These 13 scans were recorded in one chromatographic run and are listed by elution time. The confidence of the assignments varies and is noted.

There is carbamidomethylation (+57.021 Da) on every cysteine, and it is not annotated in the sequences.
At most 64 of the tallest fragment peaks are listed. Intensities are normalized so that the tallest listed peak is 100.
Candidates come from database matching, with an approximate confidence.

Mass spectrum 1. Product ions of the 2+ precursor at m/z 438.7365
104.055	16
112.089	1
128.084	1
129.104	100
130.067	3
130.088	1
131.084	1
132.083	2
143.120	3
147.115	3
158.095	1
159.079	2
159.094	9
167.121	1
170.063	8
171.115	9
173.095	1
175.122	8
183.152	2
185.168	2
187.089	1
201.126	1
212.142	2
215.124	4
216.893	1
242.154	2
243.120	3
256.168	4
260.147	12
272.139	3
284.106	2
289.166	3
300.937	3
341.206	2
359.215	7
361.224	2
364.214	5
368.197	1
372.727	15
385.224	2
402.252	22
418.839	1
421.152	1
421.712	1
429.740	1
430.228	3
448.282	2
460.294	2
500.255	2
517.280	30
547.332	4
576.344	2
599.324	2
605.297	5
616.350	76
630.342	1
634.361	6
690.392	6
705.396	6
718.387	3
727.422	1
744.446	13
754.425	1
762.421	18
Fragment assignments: 130.09 = y1-NH3, 147.12 = y1, 159.09 = immonium W, 284.11 = b2-NH3, 430.23 = prec-NH3++, 448.28 = y4, 576.34 = y5, 690.39 = y6
Best match: WNQSTIK
Probability: 0.55

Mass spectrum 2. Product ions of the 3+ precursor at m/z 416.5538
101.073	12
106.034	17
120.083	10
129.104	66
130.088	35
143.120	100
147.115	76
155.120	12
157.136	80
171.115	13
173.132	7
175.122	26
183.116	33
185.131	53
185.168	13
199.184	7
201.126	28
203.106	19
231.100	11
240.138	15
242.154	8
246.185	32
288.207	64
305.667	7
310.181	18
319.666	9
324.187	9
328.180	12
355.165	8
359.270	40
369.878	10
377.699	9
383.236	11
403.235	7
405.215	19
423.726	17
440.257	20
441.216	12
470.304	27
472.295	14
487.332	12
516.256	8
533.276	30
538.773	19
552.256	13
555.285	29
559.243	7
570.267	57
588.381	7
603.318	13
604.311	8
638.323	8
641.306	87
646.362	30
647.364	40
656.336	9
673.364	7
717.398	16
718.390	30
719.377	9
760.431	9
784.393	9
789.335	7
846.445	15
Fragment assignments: none
Best match: none found

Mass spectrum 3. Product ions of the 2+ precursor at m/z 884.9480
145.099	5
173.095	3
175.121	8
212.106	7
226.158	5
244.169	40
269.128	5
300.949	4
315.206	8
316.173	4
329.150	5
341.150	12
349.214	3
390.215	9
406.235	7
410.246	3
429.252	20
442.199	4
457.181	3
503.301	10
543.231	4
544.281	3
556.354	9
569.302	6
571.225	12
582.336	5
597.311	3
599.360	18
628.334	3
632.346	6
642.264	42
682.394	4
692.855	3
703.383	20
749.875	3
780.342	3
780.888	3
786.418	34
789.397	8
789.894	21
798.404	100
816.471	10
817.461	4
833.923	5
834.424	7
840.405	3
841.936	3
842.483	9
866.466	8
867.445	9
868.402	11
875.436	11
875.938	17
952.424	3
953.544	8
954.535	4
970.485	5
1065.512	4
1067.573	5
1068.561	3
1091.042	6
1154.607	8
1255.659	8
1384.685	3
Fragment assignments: none
Best match: no reliable match

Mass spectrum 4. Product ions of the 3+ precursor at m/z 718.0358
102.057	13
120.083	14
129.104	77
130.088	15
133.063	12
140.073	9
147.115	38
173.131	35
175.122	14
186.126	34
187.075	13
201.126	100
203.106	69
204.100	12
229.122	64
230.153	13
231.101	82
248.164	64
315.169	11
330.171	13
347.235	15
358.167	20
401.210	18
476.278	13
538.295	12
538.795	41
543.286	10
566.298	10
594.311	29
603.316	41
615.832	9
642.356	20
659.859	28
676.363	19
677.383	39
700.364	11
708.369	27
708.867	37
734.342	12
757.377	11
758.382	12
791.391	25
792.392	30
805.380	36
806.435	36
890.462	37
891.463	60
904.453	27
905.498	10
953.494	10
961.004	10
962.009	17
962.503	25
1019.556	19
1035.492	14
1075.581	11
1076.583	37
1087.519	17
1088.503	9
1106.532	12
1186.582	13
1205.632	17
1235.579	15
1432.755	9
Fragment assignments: none
Best match: no reliable match

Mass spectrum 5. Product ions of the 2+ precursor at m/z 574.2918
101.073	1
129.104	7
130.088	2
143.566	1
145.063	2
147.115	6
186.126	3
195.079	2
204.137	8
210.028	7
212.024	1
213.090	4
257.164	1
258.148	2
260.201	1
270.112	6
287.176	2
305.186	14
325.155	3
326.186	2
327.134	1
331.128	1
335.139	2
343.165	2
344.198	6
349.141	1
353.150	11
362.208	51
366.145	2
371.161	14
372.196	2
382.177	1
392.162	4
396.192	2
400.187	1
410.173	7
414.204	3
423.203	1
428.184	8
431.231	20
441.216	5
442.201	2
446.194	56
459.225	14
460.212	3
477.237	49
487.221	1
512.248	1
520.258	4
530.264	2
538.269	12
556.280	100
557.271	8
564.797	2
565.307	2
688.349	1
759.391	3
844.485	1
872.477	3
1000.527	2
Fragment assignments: none
Best match: no peptide assigned

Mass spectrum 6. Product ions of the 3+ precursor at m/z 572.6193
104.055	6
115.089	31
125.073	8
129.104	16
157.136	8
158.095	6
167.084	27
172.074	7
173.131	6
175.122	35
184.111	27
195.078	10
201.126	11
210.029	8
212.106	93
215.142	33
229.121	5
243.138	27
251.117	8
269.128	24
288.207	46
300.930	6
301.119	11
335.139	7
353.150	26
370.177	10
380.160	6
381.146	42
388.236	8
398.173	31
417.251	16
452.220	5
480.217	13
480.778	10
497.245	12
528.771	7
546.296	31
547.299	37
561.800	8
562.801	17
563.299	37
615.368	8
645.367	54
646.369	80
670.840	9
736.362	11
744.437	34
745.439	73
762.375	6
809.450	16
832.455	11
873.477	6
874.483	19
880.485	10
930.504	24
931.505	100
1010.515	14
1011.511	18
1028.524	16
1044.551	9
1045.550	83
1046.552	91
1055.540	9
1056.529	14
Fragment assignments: none
Best match: unidentified

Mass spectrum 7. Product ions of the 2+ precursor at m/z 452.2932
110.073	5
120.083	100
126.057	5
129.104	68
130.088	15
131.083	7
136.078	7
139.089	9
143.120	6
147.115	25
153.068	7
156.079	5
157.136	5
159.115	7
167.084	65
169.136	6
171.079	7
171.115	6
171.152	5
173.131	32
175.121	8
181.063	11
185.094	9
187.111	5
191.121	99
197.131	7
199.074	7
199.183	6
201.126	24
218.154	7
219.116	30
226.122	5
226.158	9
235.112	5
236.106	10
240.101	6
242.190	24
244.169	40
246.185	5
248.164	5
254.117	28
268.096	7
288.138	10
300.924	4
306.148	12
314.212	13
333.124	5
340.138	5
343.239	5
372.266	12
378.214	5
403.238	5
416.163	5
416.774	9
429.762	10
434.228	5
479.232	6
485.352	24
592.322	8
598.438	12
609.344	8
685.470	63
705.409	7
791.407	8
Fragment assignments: 120.08 = immonium F, 129.10 = y1-H2O, 130.09 = y1-NH3, 147.12 = y1, 173.13 = internal SI-CO, 191.12 = a2, 201.13 = internal SI, 219.12 = b2, 226.16 = y2-H2O, 235.11 = internal FS, 242.19 = internal LK, 244.17 = y2, 288.14 = b3-H2O, 306.15 = b3, 314.21 = internal SIL, 343.24 = y6++, 372.27 = y3, 416.77 = y7++, 485.35 = y4, 598.44 = y5, 685.47 = y6
Best match: AFSILKPK
Probability: 0.99
Theoretical neutral mass: 902.5589 Da | Intensity explained: 64% | Bonds covered: 7 of 7 | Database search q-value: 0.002 | Order not fixed by the main ion series: none

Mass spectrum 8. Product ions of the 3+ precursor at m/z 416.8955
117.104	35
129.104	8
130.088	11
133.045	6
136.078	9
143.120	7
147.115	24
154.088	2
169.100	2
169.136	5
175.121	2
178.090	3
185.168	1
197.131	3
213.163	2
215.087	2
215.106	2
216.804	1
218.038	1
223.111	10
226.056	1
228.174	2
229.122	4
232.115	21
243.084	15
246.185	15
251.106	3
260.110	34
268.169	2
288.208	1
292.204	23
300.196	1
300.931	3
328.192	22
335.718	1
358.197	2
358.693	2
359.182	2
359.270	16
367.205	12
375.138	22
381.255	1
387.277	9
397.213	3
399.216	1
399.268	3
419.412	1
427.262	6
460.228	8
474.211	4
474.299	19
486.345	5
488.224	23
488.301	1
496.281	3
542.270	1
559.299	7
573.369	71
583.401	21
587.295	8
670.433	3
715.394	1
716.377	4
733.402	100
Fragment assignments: none
Best match: none found

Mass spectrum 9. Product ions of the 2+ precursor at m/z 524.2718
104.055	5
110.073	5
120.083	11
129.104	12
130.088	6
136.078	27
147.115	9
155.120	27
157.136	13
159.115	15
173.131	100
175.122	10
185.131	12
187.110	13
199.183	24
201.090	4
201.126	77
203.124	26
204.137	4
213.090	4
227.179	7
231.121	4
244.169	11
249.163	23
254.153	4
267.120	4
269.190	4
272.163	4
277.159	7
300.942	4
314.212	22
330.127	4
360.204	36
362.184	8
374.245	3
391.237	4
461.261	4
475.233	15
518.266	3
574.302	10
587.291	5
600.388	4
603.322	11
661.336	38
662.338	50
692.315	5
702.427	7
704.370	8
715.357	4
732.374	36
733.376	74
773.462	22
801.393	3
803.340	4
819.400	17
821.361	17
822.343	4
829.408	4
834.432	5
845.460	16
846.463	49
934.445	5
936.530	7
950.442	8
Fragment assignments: none
Best match: not identified

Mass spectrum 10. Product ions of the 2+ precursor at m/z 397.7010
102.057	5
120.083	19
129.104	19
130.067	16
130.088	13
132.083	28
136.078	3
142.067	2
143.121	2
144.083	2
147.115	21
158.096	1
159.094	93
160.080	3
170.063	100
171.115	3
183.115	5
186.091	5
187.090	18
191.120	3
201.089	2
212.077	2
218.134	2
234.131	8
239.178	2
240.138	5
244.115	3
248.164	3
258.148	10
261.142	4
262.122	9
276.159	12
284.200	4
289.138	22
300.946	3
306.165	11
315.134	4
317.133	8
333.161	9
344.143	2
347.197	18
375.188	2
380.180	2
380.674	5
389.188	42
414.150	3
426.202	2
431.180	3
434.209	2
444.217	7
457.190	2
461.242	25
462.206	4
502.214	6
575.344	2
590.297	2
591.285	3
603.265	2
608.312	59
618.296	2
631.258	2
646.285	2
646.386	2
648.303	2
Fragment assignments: none
Best match: no reliable match

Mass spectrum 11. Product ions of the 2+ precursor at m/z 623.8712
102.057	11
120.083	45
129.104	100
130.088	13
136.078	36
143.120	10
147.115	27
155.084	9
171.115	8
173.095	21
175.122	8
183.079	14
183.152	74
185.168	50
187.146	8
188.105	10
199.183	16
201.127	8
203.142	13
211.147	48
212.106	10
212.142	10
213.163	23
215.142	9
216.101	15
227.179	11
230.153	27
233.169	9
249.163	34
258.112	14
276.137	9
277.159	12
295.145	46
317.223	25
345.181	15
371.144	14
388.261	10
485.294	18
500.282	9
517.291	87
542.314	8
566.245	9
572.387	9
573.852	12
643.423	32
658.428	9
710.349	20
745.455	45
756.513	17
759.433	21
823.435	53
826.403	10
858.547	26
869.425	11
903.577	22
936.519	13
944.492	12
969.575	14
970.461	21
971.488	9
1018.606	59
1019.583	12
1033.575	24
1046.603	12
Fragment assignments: none
Best match: none found

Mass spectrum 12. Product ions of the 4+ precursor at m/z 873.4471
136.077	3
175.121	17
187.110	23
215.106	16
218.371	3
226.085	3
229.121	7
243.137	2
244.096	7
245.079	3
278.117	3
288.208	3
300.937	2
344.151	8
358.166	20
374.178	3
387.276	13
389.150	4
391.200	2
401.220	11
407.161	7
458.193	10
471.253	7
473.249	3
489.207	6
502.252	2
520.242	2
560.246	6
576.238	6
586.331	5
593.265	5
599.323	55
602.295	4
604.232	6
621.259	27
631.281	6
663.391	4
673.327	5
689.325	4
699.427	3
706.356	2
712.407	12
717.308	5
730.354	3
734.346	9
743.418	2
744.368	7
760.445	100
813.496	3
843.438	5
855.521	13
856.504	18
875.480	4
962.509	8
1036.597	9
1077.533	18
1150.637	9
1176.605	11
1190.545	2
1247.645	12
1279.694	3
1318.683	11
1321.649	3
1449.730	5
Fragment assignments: none
Best match: no confident match

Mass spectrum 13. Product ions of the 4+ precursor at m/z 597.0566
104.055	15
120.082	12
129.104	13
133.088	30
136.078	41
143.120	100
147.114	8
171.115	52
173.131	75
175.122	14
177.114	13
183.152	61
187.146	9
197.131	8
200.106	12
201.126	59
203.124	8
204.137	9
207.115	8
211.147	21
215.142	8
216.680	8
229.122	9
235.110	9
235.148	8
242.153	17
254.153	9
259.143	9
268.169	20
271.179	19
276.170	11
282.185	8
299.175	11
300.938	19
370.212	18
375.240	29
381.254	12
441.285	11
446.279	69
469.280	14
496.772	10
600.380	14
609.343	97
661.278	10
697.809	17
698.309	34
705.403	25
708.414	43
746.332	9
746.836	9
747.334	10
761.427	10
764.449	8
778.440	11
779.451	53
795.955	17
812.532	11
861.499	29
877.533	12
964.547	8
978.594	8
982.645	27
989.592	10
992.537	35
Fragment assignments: none
Best match: unidentified

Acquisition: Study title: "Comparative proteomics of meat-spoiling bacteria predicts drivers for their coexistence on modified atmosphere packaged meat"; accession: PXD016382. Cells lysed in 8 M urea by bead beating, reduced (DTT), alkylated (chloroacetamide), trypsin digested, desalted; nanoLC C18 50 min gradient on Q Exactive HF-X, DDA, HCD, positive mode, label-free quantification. Sample conditions: material: bacterial cells; medium: meat simulation medium; time: exponential growth phase. The peptides result from digestion with trypsin. Fragmentation by HCD; spectra measured on Q Exactive HF-X.